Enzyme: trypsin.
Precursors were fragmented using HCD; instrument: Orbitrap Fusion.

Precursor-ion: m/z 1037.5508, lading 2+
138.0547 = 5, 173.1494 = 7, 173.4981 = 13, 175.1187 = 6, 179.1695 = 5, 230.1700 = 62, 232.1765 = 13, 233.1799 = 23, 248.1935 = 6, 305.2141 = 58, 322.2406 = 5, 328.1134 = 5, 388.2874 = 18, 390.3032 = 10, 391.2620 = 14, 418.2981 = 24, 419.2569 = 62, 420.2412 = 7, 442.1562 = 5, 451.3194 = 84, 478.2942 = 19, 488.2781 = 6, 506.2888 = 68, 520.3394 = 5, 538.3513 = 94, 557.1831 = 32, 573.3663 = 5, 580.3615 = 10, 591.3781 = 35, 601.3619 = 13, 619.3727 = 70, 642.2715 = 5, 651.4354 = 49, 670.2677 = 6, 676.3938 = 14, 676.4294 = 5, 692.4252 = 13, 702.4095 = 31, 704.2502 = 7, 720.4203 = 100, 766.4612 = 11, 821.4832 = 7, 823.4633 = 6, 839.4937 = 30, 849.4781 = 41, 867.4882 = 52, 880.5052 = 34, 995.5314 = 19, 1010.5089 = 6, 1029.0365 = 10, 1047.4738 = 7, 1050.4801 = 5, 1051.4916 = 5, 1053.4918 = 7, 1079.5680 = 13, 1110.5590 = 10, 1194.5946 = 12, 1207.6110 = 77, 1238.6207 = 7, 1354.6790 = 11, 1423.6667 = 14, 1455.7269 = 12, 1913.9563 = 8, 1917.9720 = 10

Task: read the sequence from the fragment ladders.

In neutral form, the 2+ precursor at m/z 1037.5508 has a mass of 2073.087 Da.

y series (read from the C-terminus; start 19.018, water plus a proton):
y1 451.3194: +432.3016 = K(+304.21)
y2 538.3513: +87.0319 = S
y3 651.4354: +113.0841 = L/I
y4 766.4612: +115.0258 = D
y5 880.5052: +114.0440 = N
y6 995.5314: +115.0262 = D
y7 1110.5590: +115.0276 = D
y8 1207.6110: +97.0520 = P
y9 1354.6790: +147.0680 = F
y10 1455.7269: +101.0479 = T
From the last y ion to the whole peptide (MH+): 618.37 = a gap, left open

The b series is read from the N-terminus and starts from a proton (1.007):
b1 419.2569: +418.2496 = N with the terminal +304.21
b2 506.2888: +87.0319 = S
b3 619.3727: +113.0839 = L/I
b4 720.4203: +101.0476 = T
b5 867.4882: +147.0679 = F
b7 1079.5680: +212.0798 = a gap (could be D + P, in either order)
b8 1194.5946: +115.0266 = D
b10 1423.6667: +229.0721 = a gap (could be D + N, in either order)
Spacing between the final b ion and MH+ minus water: 632.42 = a gap, left open

(tmtpro)-NSLTFPDDNDISK(tmtpro) matches; calculated mass 2073.088 Da. Telling L from I takes more than these masses.

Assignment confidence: 99%
Ion assignments:
m/z 451.3194: y1
m/z 538.3513: y2
m/z 651.4354: y3
m/z 766.4612: y4
m/z 880.5052: y5
m/z 995.5314: y6
m/z 1110.5590: y7
m/z 1207.6110: y8
m/z 1354.6790: y9
m/z 1455.7269: y10
m/z 419.2569: b1
m/z 506.2888: b2
m/z 619.3727: b3
m/z 720.4203: b4
m/z 867.4882: b5
m/z 1079.5680: b7
m/z 1194.5946: b8
m/z 1423.6667: b10
m/z 520.3394: y2-H2O
m/z 488.2781: b2-H2O
m/z 601.3619: b3-H2O
m/z 702.4095: b4-H2O
m/z 849.4781: b5-H2O
m/z 391.2620: a1
m/z 478.2942: a2
m/z 591.3781: a3
m/z 692.4252: a4
m/z 839.4937: a5
m/z 1029.0365: precursor-NH3²⁺
m/z 328.1134: PDD internal
m/z 442.1562: PDDN internal
m/z 557.1831: PDDND internal
m/z 670.2677: PDDNDI internal
m/z 305.2141: whole tag